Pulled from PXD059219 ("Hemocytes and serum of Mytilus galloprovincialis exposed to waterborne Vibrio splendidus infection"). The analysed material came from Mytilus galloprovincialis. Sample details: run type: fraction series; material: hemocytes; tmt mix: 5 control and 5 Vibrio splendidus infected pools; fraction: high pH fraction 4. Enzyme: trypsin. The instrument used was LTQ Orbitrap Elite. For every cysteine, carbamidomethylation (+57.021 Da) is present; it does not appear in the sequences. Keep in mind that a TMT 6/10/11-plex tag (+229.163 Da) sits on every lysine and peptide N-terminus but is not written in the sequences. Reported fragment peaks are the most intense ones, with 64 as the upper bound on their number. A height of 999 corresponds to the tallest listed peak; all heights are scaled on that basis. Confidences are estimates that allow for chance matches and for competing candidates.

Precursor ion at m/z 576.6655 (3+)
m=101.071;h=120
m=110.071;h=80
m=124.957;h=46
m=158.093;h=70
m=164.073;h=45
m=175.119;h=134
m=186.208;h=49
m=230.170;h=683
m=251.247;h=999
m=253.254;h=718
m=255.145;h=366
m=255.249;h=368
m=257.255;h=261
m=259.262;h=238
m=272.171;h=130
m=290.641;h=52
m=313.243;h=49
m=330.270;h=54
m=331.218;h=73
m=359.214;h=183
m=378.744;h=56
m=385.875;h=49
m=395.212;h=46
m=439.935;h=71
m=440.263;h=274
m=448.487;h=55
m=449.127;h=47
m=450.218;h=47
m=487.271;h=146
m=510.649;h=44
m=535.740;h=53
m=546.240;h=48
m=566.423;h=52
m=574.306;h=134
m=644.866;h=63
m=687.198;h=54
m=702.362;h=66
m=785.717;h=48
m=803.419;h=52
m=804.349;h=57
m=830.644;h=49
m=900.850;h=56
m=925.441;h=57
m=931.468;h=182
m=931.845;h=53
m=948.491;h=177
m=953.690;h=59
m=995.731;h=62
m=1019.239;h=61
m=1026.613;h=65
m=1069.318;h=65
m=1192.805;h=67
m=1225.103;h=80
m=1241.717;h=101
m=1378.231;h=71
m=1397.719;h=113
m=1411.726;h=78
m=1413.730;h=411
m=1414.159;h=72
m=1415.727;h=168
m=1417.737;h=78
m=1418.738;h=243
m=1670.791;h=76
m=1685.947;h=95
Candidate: EQSQTQKPAPR
Certainty: firm, 99%
Formula: C68[13C]8H128N20[15N]2O23; Mass error: +0.9 ppm; Matched intensity: 31%; Cleavages seen: 8 of 10
Fragment matches: y1 +R = 175.119; y2 +P = 272.171; y4 +PA = 440.263; y9 = 1241.717; b1 +E = 359.214; b2 +Q = 487.271; b3 +S = 574.306; b4 +Q = 702.362; b6 +TQ = 931.468; b7^2 +K = 644.866; y1-17 = 158.093; y2-17 = 255.145; a1 = 331.218; immonium Q = 101.071; whole tag = 230.170